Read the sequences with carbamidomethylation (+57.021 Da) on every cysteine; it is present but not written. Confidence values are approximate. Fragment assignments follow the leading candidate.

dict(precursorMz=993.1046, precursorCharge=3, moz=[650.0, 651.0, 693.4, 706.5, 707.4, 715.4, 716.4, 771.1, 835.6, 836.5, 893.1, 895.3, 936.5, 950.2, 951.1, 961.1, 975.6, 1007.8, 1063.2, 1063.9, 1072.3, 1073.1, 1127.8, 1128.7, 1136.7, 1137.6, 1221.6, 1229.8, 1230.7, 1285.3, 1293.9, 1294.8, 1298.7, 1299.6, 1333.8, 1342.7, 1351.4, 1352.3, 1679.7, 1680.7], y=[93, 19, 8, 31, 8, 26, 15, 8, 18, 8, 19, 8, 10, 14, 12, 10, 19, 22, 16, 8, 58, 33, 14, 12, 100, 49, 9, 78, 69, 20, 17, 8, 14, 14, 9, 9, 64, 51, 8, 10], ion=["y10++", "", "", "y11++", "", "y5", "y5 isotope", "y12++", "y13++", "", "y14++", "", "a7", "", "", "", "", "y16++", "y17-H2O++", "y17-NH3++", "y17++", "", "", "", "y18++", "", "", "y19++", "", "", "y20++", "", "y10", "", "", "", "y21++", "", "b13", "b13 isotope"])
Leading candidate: LYDQWEENDDEELPEDELPEWKR
Reliability: high
Formula: C131H185N31O49
Bond coverage: 12 of 22
Observed mass: 2976.292 Da
Stretches of unproven order: L1-Y2, N8-D9, P14-L18, P19-R23

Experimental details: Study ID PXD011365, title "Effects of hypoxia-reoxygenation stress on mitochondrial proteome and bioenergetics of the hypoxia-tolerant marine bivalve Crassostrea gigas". Biological source: Magallana gigas. Sample details: material: gill mitochondria; extract: phosphoprotein-enriched mitochondrial proteins. The enzyme used for digestion was trypsin. Fragment tolerance: 0.5 m/z.